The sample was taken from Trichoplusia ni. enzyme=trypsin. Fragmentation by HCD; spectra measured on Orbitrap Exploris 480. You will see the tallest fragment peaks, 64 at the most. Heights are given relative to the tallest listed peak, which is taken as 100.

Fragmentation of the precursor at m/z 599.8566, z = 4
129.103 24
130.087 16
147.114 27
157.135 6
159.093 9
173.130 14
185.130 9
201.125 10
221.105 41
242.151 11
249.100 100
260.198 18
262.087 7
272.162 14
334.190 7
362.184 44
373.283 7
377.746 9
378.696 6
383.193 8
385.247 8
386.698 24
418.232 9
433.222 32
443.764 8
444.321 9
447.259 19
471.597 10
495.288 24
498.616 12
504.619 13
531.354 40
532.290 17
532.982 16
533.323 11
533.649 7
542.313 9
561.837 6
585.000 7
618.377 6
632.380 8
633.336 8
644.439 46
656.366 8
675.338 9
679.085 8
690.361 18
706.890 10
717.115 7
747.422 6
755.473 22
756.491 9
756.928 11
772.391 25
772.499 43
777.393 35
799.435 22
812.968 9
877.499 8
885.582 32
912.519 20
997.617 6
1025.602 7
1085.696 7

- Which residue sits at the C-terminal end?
  It is lysine (K).

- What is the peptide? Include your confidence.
  [-17.0265]-QHLAVSHEKGKITVLQLSALLK
Estimated confidence: 99%

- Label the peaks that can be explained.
  147.114,y1
260.198,y2
373.283,y3
444.321,y4
531.354,y5
644.439,y6
772.499,y7
885.582,y8
1085.696,y10
679.085,y19^3+
249.100,b2
362.184,b3
433.222,b4
532.290,b5
378.696,b7^2+
656.366,b12^2+
706.890,b13^2+
471.597,b13^3+
504.619,b14^3+
812.968,b15^2+
542.313,b15^3+
585.000,b16^3+
129.103,y1-H2O
130.087,y1-NH3
755.473,y7-NH3
377.746,y7-H2O^2+
747.422,b14-H2O^2+
221.105,a2
334.190,a3
157.135,internal LA-CO
173.130,internal TV-CO
185.130,internal LA
201.125,internal TV
242.151,internal LQ
272.162,internal LSA
385.247,internal LSAL

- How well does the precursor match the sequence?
  A theoretical m/z of 599.8561 puts the error at +0.9 ppm.

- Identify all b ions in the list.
  b2, b3, b4, b5, b7, b12, b13, b14, b15 and b16.

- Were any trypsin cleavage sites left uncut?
  2 skipped, after K9 and K11.